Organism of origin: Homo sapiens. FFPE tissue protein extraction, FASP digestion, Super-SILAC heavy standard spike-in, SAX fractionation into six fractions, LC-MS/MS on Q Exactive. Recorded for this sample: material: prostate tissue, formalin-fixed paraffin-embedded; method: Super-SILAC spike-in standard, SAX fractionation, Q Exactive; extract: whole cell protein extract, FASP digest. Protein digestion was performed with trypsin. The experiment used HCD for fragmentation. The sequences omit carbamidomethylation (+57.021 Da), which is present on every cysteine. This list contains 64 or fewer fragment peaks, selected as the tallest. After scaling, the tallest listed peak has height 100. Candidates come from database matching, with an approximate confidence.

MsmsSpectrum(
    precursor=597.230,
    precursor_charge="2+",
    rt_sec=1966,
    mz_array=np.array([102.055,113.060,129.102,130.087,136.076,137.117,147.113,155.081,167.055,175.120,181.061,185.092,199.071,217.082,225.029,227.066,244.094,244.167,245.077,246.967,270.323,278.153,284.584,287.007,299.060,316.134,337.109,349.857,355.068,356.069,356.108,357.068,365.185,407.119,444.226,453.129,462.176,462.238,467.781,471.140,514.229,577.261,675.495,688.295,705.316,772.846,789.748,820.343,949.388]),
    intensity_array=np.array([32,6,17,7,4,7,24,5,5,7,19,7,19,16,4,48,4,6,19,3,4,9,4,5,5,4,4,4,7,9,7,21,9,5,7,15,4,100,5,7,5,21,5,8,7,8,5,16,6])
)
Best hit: EDEDQDPSMK
Posterior probability: 90%
Modifications: none
Explained intensity: 65%
Cleavages seen: 8 of 9
Protein match: Kinesin-like protein KIF13B (KIF13B, Q9NQT8)
Interpreted peaks:
y1: 147.113
y2: 278.153
y3: 365.185
y4: 462.238
y5: 577.261
y6: 705.316
y7: 820.343
y8: 949.388
b2: 245.077
y1-H2O: 129.102
y1-NH3: 130.087
y4-H2O: 444.226
y6-NH3: 688.295
b2-H2O: 227.066
b3-H2O: 356.108
b4-H2O: 471.140
a1: 102.055
a2: 217.082
PS internal: 185.092
DQ internal: 244.094
PSM internal: 316.134